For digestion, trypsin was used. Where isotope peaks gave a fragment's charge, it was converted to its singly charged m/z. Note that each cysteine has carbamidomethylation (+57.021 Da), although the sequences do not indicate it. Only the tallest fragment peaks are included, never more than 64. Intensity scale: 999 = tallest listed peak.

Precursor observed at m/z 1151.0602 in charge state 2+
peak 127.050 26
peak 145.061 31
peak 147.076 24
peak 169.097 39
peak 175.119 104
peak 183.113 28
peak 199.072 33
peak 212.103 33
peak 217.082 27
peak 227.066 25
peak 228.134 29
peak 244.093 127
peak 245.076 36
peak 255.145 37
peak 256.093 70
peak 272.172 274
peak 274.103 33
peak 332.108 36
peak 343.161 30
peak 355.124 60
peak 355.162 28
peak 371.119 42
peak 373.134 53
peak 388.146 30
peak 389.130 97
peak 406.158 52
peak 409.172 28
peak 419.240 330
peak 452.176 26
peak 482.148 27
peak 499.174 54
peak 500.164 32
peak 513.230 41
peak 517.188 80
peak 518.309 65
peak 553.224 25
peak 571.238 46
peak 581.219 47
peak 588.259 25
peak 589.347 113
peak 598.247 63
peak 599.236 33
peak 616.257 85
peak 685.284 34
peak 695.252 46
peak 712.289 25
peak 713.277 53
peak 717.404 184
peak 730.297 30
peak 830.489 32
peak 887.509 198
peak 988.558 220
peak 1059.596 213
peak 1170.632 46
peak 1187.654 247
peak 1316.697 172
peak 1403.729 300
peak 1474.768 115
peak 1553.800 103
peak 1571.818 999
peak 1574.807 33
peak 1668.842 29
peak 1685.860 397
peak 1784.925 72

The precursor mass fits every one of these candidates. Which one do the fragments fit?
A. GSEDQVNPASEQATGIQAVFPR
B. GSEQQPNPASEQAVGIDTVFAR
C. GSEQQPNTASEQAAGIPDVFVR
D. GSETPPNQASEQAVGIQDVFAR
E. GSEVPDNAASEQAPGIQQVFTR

A, i.e. GSEDQVNPASEQATGIQAVFPR.

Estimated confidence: 0.99
Ion assignments: 127.050 -> b2-H2O, 145.061 -> b2, 169.097 -> int. PA, 175.119 -> y1, 199.072 -> int. SE-H2O, 212.103 -> int. NP, 217.082 -> int. SE, 227.066 -> int. ED-H2O, 228.134 -> int. QV, 244.093 -> int. DQ, 245.076 -> int. ED, 255.145 -> y2-NH3, 256.093 -> b3-H2O, 272.172 -> y2, 274.103 -> b3, 332.108 -> int. SED, 343.161 -> int. DQV, 355.124 -> int. EDQ-H2O, 371.119 -> b4-H2O, 373.134 -> int. EDQ, 389.130 -> b4, 419.240 -> y3, 499.174 -> b5-H2O, 500.164 -> b5-NH3, 513.230 -> int. PASEQ, 517.188 -> b5, 518.309 -> y4, 588.259 -> a6, 589.347 -> y5, 598.247 -> b6-H2O, 599.236 -> b6-NH3, 616.257 -> b6, 712.289 -> b7-H2O, 713.277 -> b7-NH3, 717.404 -> y6, 730.297 -> b7, 830.489 -> y7, 887.509 -> y8, 988.558 -> y9, 1059.596 -> y10, 1170.632 -> y11-NH3, 1187.654 -> y11, 1316.697 -> y12, 1403.729 -> y13, 1474.768 -> y14, 1553.800 -> y15-H2O, 1571.818 -> y15, 1668.842 -> y16-NH3, 1685.860 -> y16, 1784.925 -> y17